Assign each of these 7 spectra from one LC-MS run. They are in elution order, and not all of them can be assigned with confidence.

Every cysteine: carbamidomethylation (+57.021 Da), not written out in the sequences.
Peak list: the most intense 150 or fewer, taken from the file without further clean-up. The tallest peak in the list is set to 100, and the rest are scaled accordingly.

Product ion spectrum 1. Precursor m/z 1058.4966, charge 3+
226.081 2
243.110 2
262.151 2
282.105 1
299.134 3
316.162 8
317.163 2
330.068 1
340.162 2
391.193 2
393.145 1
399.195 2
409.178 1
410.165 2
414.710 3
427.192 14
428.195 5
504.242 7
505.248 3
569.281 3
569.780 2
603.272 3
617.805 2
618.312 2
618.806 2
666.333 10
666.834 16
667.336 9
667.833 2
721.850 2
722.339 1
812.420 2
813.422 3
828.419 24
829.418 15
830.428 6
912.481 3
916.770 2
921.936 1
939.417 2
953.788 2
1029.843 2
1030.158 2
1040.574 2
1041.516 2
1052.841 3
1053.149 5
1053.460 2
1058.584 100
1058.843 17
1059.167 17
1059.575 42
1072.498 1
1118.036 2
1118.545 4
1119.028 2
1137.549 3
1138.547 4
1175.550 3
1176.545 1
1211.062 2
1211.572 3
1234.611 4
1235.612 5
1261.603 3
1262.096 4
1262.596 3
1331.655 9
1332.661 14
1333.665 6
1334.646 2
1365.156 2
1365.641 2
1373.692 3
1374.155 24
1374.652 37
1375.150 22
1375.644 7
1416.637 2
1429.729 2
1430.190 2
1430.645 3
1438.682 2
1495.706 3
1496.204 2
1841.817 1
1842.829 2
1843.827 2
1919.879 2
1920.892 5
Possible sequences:
1) SPNQPQTADTQSTGTAQ(deam)QPPPPDPKPDESR | less likely
2) SPNQPQTADTQSTGTAQQ(deam)PPPPDPKPDESR | less likely
3) SPNQPQTADTQ(deam)STGTAQQPPPPDPKPDESR | less likely
Fragment matches (top candidate):
* 243.110 = internal NQ
* 262.151 = y(2)
* 282.105 = b(3)-NH3
* 299.134 = b(3)
* 340.162 = internal PNQ
* 391.193 = y(3)
* 409.178 = b(4)-H2O
* 410.165 = b(4)-NH3
* 414.710 = y(7)++
* 427.192 = b(4)
* 428.195 = b(4) isotope
* 504.242 = internal PPPPD
* 505.248 = internal PPPPD isotope
* 569.281 = y(10)++
* 569.780 = y(10)++ isotope
* 603.272 = y(5)
* 617.805 = y(11)++
* 618.312 = y(11)++ isotope
* 666.333 = y(12)++
* 666.834 = y(12)++ isotope
* 667.336 = y(12)++ 2nd isotope
* 667.833 = y(12)++ 3rd isotope
* 721.850 = y(13)-NH3++
* 828.419 = y(7)
* 829.418 = y(7) isotope
* 830.428 = y(7) 2nd isotope
* 939.417 = b(9)
* 1118.036 = y(21)++
* 1118.545 = y(21)++ isotope
* 1137.549 = y(10)
* 1138.547 = y(10) isotope
* 1175.550 = y(22)++
* 1211.062 = y(23)++
* 1211.572 = y(23)++ isotope
* 1234.611 = y(11)
* 1235.612 = y(11) isotope
* 1261.603 = y(24)++
* 1262.096 = y(24)++ isotope
* 1262.596 = y(24)++ 2nd isotope
* 1331.655 = y(12)
* 1332.661 = y(12) isotope
* 1333.665 = y(12) 2nd isotope
* 1334.646 = b(26)++
* 1365.156 = y(26)-H2O++
* 1365.641 = y(26)-NH3++
* 1374.155 = y(26)++
* 1374.652 = y(26)++ isotope
* 1375.150 = y(26)++ 2nd isotope
* 1375.644 = y(26)++ 3rd isotope
* 1842.829 = b(18)
* 1843.827 = b(18) isotope

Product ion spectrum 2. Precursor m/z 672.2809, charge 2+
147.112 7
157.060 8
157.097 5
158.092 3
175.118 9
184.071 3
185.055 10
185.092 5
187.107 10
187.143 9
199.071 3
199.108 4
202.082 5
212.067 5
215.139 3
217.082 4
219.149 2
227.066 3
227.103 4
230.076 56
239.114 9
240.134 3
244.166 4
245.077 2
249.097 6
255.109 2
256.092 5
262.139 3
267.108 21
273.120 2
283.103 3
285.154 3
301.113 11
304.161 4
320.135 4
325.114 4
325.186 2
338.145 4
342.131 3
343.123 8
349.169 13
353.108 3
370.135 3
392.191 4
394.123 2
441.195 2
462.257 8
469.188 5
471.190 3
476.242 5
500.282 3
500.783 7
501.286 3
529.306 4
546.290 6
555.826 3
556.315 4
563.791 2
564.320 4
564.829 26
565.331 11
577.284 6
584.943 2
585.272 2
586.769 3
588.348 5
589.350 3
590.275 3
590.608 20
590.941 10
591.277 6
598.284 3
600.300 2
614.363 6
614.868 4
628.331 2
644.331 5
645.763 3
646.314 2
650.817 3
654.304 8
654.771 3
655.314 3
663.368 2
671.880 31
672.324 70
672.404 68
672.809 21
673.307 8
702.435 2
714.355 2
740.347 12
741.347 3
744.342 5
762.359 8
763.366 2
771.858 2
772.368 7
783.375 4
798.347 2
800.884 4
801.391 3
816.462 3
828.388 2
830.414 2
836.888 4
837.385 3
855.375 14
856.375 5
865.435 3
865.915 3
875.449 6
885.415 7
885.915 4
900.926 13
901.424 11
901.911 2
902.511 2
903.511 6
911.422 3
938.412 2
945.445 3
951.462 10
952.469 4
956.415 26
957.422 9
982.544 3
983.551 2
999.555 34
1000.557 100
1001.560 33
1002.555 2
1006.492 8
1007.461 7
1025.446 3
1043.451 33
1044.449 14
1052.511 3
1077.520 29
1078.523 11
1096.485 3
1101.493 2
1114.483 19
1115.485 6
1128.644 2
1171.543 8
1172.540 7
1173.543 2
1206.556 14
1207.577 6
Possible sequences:
1) N(deam)NASTDYDLSDK | about even
2) NN(deam)ASTDYDLSDK | about even
Fragment matches (top candidate):
* 147.112 = y(1)
* 202.082 = a(2)
* 212.067 = b(2)-H2O
* 230.076 = b(2)
* 262.139 = y(2)
* 273.120 = a(3)
* 283.103 = b(3)-H2O
* 301.113 = b(3)
* 349.169 = y(3)
* 370.135 = b(4)-H2O
* 394.123 = internal DYD
* 462.257 = y(4)
* 471.190 = b(5)-H2O
* 577.284 = y(5)
* 740.347 = y(6)
* 741.347 = y(6) isotope
* 855.375 = y(7)
* 856.375 = y(7) isotope
* 938.412 = y(8)-H2O
* 956.415 = y(8)
* 957.422 = y(8) isotope
* 1025.446 = y(9)-H2O
* 1043.451 = y(9)
* 1044.449 = y(9) isotope
* 1096.485 = y(10)-H2O
* 1114.483 = y(10)
* 1115.485 = y(10) isotope

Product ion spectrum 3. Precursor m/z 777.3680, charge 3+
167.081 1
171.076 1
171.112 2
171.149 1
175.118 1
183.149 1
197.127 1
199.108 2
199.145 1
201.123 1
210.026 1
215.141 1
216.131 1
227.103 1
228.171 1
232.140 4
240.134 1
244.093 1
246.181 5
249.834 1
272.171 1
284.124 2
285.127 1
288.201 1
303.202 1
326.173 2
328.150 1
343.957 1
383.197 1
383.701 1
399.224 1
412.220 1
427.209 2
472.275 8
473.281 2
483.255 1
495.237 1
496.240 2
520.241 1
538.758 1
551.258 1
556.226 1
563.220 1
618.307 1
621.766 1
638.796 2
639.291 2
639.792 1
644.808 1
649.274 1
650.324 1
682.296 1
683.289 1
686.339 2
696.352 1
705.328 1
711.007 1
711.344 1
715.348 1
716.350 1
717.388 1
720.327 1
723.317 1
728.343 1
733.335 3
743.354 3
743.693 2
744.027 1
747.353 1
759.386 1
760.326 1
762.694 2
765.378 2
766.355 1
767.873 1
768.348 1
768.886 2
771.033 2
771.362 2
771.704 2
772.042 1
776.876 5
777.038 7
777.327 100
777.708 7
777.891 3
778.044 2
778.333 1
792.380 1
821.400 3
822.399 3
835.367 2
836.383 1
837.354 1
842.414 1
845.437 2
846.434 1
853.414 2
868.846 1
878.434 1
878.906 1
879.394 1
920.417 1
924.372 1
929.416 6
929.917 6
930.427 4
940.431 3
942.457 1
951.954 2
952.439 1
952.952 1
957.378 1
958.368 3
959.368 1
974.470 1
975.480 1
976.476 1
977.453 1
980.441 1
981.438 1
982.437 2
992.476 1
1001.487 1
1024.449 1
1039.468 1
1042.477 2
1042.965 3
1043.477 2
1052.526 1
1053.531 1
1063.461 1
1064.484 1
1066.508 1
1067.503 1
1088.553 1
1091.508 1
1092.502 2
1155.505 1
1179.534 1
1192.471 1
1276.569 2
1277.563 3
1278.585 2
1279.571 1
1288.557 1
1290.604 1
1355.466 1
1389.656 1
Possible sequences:
1) HKEAALDVTSPDNEPEVSFDK selected as M+2 | more likely than not
Fragment matches:
* 383.197 = b(7)++
* 383.701 = b(7)++ isotope
* 483.255 = b(9)++
* 496.240 = y(4)
* 520.241 = b(5)-NH3
* 638.796 = y(11)++
* 682.296 = y(12)++
* 765.378 = b(7)
* 771.033 = p-NH3+++
* 771.362 = p-NH3+++ isotope
* 771.704 = p-NH3+++ 2nd isotope
* 772.042 = p-NH3+++ 3rd isotope
* 821.400 = y(7)
* 822.399 = y(7) isotope
* 951.954 = b(18)-NH3++
* 1052.526 = b(10)
* 1053.531 = b(10) isotope
* 1064.484 = y(9)
* 1091.508 = b(20)++
* 1179.534 = y(10)
* 1276.569 = y(11)
* 1277.563 = y(11) isotope

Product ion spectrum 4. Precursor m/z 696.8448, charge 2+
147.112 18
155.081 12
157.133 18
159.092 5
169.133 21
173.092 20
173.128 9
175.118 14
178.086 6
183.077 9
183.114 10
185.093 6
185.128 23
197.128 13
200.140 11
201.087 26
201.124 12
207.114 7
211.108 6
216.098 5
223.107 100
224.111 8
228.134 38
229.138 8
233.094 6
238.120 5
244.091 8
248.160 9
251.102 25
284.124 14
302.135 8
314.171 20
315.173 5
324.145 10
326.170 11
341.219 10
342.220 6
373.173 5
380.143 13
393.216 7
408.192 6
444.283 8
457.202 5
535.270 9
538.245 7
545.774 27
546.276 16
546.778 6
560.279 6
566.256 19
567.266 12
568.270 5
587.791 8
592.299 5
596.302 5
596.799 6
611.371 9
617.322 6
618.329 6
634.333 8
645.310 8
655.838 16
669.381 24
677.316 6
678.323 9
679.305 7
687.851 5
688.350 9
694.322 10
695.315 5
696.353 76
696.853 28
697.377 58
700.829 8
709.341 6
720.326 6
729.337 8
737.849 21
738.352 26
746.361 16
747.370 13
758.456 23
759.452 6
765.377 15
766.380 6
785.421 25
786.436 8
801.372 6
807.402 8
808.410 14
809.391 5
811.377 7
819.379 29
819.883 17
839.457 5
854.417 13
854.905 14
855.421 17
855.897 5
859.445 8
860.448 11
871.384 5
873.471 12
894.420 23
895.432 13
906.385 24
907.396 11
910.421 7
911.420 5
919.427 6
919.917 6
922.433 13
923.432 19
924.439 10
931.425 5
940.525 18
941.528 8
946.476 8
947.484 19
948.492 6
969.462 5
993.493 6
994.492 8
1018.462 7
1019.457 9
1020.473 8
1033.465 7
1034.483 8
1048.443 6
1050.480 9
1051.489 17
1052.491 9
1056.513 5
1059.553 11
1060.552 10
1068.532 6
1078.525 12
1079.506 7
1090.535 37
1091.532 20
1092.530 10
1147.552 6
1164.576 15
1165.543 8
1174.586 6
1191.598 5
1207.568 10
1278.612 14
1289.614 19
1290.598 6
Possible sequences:
1) EATPVEMVSAETK selected as M+1 | highly likely
Fragment matches:
* 147.112 = y(1)
* 173.092 = a(2)
* 183.077 = b(2)-H2O
* 201.087 = b(2)
* 248.160 = y(2)
* 284.124 = b(3)-H2O
* 302.135 = b(3)
* 535.270 = y(5)
* 545.774 = y(10)++
* 546.276 = y(10)++ isotope
* 546.778 = y(10)++ 2nd isotope
* 587.791 = y(11)-NH3++
* 596.302 = y(11)++
* 596.799 = y(11)++ isotope
* 634.333 = y(6)
* 765.377 = y(7)
* 766.380 = y(7) isotope
* 894.420 = y(8)
* 993.493 = y(9)
* 994.492 = y(9) isotope
* 1090.535 = y(10)
* 1091.532 = y(10) isotope
* 1092.530 = y(10) 2nd isotope
* 1191.598 = y(11)

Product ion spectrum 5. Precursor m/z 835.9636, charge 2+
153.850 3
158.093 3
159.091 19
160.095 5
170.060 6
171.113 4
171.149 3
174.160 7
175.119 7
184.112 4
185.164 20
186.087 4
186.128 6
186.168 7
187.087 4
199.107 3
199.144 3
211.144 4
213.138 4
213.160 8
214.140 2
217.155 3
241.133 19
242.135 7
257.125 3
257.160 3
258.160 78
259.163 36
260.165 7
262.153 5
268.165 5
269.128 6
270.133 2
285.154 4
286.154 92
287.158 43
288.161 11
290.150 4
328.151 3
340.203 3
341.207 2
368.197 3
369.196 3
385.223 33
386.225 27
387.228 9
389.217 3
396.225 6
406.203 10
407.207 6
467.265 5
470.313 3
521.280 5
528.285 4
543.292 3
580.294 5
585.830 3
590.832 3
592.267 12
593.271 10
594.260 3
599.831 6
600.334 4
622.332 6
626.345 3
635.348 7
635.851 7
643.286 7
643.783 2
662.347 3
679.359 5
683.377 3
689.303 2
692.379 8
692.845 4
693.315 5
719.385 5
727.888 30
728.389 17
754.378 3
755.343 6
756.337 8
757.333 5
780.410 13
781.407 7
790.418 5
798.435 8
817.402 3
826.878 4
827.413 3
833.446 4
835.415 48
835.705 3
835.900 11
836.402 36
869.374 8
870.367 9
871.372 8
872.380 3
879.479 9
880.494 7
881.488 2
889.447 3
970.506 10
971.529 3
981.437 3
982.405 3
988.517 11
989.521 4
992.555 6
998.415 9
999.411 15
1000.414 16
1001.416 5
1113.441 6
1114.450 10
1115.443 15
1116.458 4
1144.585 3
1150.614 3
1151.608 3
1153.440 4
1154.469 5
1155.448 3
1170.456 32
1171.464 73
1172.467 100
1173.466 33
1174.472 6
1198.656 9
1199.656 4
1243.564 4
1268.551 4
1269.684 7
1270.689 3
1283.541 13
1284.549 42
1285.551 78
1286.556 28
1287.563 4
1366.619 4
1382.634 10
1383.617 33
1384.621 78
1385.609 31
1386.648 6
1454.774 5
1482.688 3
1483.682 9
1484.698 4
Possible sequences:
1) ATLAQHPAPTPLANAVV | more likely than not
Fragment matches:
* 199.144 = y(2)-H2O
* 217.155 = y(2)
* 268.165 = b(3)-H2O
* 467.265 = b(5)-H2O
* 543.292 = b(11)++
* 590.832 = b(12)-H2O++
* 599.831 = b(12)++
* 600.334 = b(12)++ isotope
* 622.332 = b(6)
* 626.345 = b(13)-H2O++
* 635.348 = b(13)++
* 635.851 = b(13)++ isotope
* 683.377 = b(14)-H2O++
* 692.379 = b(14)++
* 719.385 = b(7)
* 727.888 = b(15)++
* 728.389 = b(15)++ isotope
* 790.418 = b(8)
* 970.506 = b(10)-H2O
* 988.517 = b(10)
* 989.521 = b(10) isotope
* 1198.656 = b(12)
* 1199.656 = b(12) isotope
* 1269.684 = b(13)
* 1270.689 = b(13) isotope
* 1454.774 = b(15)

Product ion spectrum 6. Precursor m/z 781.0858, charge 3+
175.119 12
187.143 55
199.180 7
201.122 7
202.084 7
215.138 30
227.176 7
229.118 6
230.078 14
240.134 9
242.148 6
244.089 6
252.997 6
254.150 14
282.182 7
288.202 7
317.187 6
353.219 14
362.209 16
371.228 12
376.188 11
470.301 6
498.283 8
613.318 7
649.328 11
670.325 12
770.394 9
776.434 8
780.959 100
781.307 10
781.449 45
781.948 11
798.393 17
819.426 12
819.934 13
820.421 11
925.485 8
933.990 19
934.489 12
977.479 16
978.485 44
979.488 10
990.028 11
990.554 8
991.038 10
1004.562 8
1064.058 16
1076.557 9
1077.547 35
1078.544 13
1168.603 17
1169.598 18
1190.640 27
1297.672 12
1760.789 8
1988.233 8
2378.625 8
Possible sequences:
1) TLFLDLVELQ(deam)SGLIQGDHSVR | highly likely
Fragment matches:
* 175.119 = y(1)
* 187.143 = a(2)
* 215.138 = b(2)
* 362.209 = b(3)
* 371.228 = internal SGLI
* 376.188 = internal FLD
* 498.283 = y(4)
* 613.318 = y(5)
* 649.328 = y(12)++
* 670.325 = y(6)
* 770.394 = y(14)++
* 798.393 = y(7)
* 925.485 = y(17)-NH3++
* 933.990 = y(17)++
* 934.489 = y(17)++ isotope
* 1064.058 = y(19)++
* 1168.603 = y(11)
* 1169.598 = y(11) isotope
* 1297.672 = y(12)

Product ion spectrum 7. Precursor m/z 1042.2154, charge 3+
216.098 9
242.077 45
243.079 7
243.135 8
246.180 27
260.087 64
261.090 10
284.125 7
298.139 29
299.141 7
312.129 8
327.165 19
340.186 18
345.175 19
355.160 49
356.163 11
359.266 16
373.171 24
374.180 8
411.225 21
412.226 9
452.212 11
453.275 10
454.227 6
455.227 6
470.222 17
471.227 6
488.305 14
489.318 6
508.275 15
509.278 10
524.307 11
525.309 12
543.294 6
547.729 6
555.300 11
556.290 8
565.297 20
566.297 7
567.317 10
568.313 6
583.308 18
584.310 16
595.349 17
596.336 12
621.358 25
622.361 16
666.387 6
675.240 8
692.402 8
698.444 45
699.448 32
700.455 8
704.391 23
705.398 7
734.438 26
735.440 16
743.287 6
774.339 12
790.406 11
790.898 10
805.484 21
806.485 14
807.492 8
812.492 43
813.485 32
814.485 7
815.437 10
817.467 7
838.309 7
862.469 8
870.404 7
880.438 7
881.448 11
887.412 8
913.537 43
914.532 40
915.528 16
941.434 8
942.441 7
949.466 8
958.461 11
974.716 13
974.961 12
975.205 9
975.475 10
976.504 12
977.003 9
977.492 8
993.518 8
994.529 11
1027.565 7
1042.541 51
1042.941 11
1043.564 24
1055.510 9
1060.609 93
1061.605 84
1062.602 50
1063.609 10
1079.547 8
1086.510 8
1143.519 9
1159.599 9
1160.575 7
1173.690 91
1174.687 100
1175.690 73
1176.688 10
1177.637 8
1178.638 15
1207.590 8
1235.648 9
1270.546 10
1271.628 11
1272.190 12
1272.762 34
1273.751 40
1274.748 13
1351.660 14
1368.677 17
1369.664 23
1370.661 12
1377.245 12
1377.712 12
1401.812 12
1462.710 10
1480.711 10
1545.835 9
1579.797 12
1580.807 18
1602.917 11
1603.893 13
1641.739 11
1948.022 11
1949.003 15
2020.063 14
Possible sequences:
1) DGSIPLPAEILAGGCAGGSQVIFTNPLEIVK selected as M+1 | highly likely
2) DGSIPLPAEILAGGCAGGSQ(deam)VIFTNPLEIVK | less likely
Fragment matches (top candidate):
* 242.077 = b(3)-H2O
* 243.079 = b(3)-H2O isotope
* 246.180 = y(2)
* 260.087 = b(3)
* 261.090 = b(3) isotope
* 298.139 = internal PAE
* 299.141 = internal PAE isotope
* 340.186 = internal PLE
* 345.175 = a(4)
* 355.160 = b(4)-H2O
* 356.163 = b(4)-H2O isotope
* 359.266 = y(3)
* 373.171 = b(4)
* 411.225 = internal LPAE
* 412.226 = internal LPAE isotope
* 452.212 = b(5)-H2O
* 454.227 = internal NPLE
* 470.222 = b(5)
* 471.227 = b(5) isotope
* 488.305 = y(4)
* 508.275 = internal PLPAE
* 509.278 = internal PLPAE isotope
* 524.307 = internal PAEIL
* 525.309 = internal PAEIL isotope
* 565.297 = b(6)-H2O
* 566.297 = b(6)-H2O isotope
* 583.308 = b(6)
* 584.310 = b(6) isotope
* 595.349 = internal PAEILA
* 621.358 = internal PLPAEI
* 622.361 = internal PLPAEI isotope
* 692.402 = y(12)-NH3++
* 698.444 = y(6)
* 699.448 = y(6) isotope
* 700.455 = y(6) 2nd isotope
* 812.492 = y(7)
* 880.438 = b(9)
* 881.448 = b(9) isotope
* 913.537 = y(8)
* 993.518 = b(10)
* 994.529 = b(10) isotope
* 1060.609 = y(9)
* 1061.605 = y(9) isotope
* 1062.602 = y(9) 2nd isotope
* 1063.609 = y(9) 3rd isotope
* 1173.690 = y(10)
* 1174.687 = y(10) isotope
* 1175.690 = y(10) 2nd isotope
* 1176.688 = y(10) 3rd isotope
* 1177.637 = b(12)
* 1178.638 = b(12) isotope
* 1272.762 = y(11)
* 1579.797 = b(17)
* 1580.807 = b(17) isotope

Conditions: Sample species: Cricetulus griseus. The sample: strain: CHO-K1 (monoclonal antibody producing); material: cells; medium: SFM-II; treatment: temperature shift to 31 °C. Proteins were subjected to digestion with trypsin. The mass spectrometer used was Orbitrap Eclipse, with HCD as the fragmentation method.